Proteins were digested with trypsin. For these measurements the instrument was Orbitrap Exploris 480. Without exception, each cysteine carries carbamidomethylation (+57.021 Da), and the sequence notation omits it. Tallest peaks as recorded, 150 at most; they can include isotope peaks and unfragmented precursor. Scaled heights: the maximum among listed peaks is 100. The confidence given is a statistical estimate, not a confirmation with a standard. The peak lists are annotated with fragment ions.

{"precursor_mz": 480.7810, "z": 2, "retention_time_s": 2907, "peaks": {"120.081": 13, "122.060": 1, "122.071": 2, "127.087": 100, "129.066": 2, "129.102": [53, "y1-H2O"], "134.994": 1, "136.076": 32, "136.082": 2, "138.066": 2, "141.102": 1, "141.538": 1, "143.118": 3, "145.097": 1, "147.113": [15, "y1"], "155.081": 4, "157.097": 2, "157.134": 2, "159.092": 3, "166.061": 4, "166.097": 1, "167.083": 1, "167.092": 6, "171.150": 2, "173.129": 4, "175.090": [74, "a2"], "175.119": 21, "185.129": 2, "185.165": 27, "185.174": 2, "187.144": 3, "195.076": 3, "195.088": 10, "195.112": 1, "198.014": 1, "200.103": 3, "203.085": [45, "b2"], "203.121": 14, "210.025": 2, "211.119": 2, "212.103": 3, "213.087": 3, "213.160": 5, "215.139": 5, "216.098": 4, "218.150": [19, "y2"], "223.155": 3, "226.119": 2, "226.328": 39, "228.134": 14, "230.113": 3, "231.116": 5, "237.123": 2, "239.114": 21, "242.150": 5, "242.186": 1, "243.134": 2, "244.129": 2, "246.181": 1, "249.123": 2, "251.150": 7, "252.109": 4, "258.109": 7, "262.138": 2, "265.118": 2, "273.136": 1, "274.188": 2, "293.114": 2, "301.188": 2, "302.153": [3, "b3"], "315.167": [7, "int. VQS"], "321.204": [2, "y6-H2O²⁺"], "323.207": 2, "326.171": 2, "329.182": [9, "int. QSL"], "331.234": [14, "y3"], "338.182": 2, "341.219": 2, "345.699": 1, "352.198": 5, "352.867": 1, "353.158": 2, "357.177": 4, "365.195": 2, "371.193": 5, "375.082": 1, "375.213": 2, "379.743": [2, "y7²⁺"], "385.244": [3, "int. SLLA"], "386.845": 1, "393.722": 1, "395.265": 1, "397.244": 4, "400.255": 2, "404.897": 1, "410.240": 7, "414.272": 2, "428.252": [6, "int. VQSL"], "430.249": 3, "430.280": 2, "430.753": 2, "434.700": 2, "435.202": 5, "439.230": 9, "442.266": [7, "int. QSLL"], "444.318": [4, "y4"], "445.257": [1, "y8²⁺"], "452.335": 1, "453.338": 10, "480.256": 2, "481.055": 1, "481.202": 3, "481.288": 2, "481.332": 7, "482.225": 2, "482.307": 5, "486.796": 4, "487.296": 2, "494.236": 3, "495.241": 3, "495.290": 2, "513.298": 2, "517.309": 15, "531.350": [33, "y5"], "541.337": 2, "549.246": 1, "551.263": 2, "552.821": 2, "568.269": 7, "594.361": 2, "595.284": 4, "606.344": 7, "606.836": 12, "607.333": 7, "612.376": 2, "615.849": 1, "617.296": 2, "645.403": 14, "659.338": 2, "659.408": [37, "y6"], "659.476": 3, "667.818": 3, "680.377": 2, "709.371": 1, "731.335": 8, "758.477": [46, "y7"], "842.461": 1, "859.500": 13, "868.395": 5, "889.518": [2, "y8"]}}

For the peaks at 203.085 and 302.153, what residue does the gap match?
The gap equals 99.068 and corresponds to valine (V), which has a residue mass of 99.068.

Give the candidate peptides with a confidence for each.
- AMVQSLLAK [0.99]